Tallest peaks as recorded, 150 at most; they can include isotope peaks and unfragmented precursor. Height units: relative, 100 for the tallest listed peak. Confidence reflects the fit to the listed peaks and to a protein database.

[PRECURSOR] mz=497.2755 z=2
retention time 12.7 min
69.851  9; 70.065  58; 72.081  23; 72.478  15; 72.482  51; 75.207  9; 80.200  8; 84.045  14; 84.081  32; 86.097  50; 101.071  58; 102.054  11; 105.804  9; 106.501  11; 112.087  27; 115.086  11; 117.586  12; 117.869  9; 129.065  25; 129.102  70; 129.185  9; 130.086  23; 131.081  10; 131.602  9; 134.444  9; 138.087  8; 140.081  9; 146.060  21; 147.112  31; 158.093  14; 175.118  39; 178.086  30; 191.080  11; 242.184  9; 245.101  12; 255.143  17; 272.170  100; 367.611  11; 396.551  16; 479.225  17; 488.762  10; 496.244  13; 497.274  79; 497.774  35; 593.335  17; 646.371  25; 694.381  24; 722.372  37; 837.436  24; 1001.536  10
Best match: RPIPEEPR, 0.95
Formula: C43H72N14O13
Monoisotopic mass: 992.5403 Da
Mass error: -3.9 ppm
Cleavages seen: 4 of 7
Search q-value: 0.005
Protein match: DNA-binding protein Fis / transcriptional regulator, Fis family (NITMOv2_0458, A0A0K2G7P6)
Position in protein: 145-152
Organism: Nitrospira moscoviensis
Order taken from the database: P2-E5
Identified fragments:
175.118  y1 +R
272.170  y2 +P
837.436  y7
593.335  b5
722.372  b6 +E
158.093  y1-NH3
255.143  y2-NH3
694.381  a6
488.762  prec-NH3(2+)
497.274  prec(2+)
70.065  imm(P)
84.045  imm(E-H2O)
86.097  imm(L/I)
102.054  imm(E)
112.087  imm(R-NH3)
497.774  prec(2+) isotope

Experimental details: The sample was prepared from Nitrospira moscoviensis. Experimental condition: run type: fraction series; strain: M-1; genome: NZ_CP011801.1; material: cells; medium: NOB mineral salts medium with nitrite; setting: membrane bioreactor, steady state; extract: soluble protein fraction, high pH reversed-phase fractionated; fraction: high pH fraction 1. The proteins underwent trypsin digestion. Acquired on Q Exactive.